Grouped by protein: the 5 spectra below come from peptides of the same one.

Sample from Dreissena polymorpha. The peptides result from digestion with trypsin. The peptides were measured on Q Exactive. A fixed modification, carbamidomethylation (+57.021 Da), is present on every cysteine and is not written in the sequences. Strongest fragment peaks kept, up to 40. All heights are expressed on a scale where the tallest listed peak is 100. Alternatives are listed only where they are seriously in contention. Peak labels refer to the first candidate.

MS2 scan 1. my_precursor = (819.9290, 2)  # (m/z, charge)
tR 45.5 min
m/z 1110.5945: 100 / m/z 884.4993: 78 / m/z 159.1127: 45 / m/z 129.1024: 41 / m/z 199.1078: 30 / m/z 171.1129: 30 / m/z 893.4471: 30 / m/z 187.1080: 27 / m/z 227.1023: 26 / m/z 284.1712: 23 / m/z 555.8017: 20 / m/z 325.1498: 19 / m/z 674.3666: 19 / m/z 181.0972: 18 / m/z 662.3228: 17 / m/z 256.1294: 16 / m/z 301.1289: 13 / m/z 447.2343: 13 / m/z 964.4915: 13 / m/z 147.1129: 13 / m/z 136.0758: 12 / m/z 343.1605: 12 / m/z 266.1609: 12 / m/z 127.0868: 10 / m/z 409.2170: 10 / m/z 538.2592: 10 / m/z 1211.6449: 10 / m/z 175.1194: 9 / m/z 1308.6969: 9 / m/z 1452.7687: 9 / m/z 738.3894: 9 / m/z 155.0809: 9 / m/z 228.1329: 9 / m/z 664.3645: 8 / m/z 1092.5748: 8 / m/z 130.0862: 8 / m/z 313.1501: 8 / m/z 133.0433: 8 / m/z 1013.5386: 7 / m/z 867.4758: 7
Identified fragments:
147.1129  y1 +K
284.1712  y2 +H
447.2343  y3 +Y
674.3666  y5 +NL
884.4993  y7 +PI
1013.5386  y8 +E
1110.5945  y9 +P
555.8017  y9++
1211.6449  y10 +T
1308.6969  y11 +P
187.1080  b2 +SV
129.1024  y1-H2O
130.0862  y1-NH3
266.1609  y2-H2O
867.4758  y7-NH3
1092.5748  y9-H2O
256.1294  b3-H2O
313.1501  b4-H2O
159.1127  a2
127.0868  int(GP-CO)
155.0809  int(GP)
171.1129  int(PT-CO)
181.0972  int(PT-H2O)
199.1078  int(PT)
227.1023  int(PE)
228.1329  int(IN)
301.1289  int(YH)
343.1605  int(SGPT)
664.3645  int(PEPINL)
738.3894  int(PINLYH)
136.0758  Y immonium
Hits:
#1 SVSGPTPEPINLYHK: firm

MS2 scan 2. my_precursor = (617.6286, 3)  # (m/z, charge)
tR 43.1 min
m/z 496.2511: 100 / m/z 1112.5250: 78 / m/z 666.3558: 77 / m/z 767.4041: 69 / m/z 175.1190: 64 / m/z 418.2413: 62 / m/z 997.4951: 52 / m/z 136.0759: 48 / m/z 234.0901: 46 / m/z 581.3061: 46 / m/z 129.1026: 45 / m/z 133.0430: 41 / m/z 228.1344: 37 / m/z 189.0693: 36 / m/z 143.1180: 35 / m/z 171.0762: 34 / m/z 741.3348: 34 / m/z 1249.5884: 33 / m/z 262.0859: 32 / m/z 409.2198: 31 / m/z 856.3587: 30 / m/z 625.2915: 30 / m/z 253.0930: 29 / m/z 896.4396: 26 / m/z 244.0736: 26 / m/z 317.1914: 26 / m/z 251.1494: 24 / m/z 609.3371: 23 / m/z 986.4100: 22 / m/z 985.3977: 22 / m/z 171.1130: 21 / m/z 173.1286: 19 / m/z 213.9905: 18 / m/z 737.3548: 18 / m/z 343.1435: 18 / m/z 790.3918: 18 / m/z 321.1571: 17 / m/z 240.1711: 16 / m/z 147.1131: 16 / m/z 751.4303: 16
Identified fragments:
175.1190  y1 +R
409.2198  y3 +AY
496.2511  y4 +S
609.3371  y5 +L
666.3558  y6 +G
767.4041  y7 +T
896.4396  y8 +E
997.4951  y9 +T
1112.5250  y10 +D
1249.5884  y11 +H
625.2915  y11++
262.0859  b2 +CT
321.1571  y2-NH3
737.3548  y13-NH3++
244.0736  b2-H2O
343.1435  b3-H2O
133.0430  a1
234.0901  a2
143.1180  int(GL-CO)
171.1130  int(GL)
228.1344  int(VQ)
251.1494  int(LH)
253.0930  int(HD)
136.0759  Y immonium
Hits:
#1 CTVQLHDTETGLSAYR: firm
Likely interfering peptide: KLLHMAGIEDCYTAAR, charge 3, m/z 616.98; its peaks: y3 317.1914, y4 418.2413, y5 581.3061, y6 741.3348, b7 751.4303, y7 856.3587

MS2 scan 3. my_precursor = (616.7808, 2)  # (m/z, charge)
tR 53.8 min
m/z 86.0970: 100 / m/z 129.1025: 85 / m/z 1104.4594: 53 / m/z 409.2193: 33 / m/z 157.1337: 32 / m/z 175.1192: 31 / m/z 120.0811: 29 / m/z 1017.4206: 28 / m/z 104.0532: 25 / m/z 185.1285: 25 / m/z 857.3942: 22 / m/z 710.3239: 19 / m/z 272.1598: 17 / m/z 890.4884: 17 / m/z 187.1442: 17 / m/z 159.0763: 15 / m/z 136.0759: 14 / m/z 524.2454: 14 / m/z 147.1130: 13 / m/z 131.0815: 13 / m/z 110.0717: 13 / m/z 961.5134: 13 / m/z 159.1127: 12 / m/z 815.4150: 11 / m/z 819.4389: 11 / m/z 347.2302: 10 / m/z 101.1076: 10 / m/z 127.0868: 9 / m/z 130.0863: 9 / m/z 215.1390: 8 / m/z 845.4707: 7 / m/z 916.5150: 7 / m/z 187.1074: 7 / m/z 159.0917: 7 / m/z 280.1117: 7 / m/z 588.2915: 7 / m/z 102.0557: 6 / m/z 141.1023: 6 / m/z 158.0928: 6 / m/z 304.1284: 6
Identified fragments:
175.1192  y1 +R
409.2193  y3 +FS
524.2454  y4 +D
710.3239  y5 +W
857.3942  y6 +F
1017.4206  y7 +C
1104.4594  y8 +S
158.0928  y1-NH3
101.1076  a1
120.0811  F immonium
159.0917  W immonium
Hits:
#1 KSCFWDFSR: firm
Likely interfering peptide: SALAATEELSIK, charge 2, m/z 616.84; its peaks: y1 147.1130, b2 159.0763, b3 272.1598, y3 347.2302, y8 890.4884, y9 961.5134

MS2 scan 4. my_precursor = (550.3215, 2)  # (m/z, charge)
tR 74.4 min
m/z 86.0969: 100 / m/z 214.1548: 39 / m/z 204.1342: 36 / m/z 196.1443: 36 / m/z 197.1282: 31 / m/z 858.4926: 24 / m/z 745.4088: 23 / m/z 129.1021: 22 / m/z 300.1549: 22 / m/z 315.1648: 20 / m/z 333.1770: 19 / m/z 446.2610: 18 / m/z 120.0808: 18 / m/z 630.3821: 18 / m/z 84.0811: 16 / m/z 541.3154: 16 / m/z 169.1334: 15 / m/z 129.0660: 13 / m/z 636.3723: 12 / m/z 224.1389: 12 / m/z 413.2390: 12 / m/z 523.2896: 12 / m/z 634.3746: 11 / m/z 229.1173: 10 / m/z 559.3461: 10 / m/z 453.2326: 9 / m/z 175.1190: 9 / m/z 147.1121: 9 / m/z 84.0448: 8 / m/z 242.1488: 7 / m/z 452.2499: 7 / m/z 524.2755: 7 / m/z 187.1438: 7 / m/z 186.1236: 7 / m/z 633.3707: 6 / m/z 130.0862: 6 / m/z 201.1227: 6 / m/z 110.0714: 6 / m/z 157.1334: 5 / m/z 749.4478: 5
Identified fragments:
147.1121  y1 +K
204.1342  y2 +G
333.1770  y3 +E
446.2610  y4 +L
559.3461  y5 +L
630.3821  y6 +A
745.4088  y7 +D
858.4926  y8 +L
242.1488  b2 +QI
129.1021  y1-H2O
130.0862  y1-NH3
186.1236  y2-H2O
315.1648  y3-H2O
224.1389  b2-H2O
452.2499  b4-H2O
453.2326  b4-NH3
523.2896  b5-H2O
524.2755  b5-NH3
636.3723  b6-H2O
214.1548  a2
541.3154  precursor-H2O++
201.1227  int(LD-CO)
229.1173  int(LD)
300.1549  int(LDA)
413.2390  int(ILDA)
84.0448  E-H2O immonium
84.0811  K-NH3 immonium
86.0969  L/I immonium
Hits:
#1 QILDALLEGK: firm

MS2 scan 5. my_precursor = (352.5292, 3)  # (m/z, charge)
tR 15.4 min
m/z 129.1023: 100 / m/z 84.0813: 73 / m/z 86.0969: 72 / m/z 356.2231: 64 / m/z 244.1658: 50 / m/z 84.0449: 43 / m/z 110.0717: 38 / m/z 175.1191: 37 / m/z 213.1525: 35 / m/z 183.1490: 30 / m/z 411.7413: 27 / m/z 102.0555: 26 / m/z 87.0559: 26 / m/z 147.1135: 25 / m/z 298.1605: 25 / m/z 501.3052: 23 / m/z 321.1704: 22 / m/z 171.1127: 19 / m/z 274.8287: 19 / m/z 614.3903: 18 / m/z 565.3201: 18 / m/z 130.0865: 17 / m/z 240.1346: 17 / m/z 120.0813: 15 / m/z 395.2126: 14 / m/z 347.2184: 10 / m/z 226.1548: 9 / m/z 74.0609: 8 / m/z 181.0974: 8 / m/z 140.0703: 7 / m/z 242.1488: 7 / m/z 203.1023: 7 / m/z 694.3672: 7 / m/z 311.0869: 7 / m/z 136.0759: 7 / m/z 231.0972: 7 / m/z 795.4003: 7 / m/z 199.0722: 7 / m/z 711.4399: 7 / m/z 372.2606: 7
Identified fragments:
147.1135  y1 +K
74.0609  y1++
244.1658  y2 +P
372.2606  y3 +K
501.3052  y4 +E
614.3903  y5 +I
711.4399  y6 +P
356.2231  y6++
129.1023  y1-H2O
130.0865  y1-NH3
226.1548  y2-H2O
242.1488  y4-H2O++
347.2184  y6-H2O++
795.4003  b7-NH3
87.0559  a1
84.0449  E-H2O immonium
84.0813  K-NH3 immonium
86.0969  L/I immonium
102.0555  E immonium
Hits:
#1 NETPIEKPK: firm

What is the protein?
Microtubule-associated protein futsch (DPMN_103399, A0A9D4H9P8).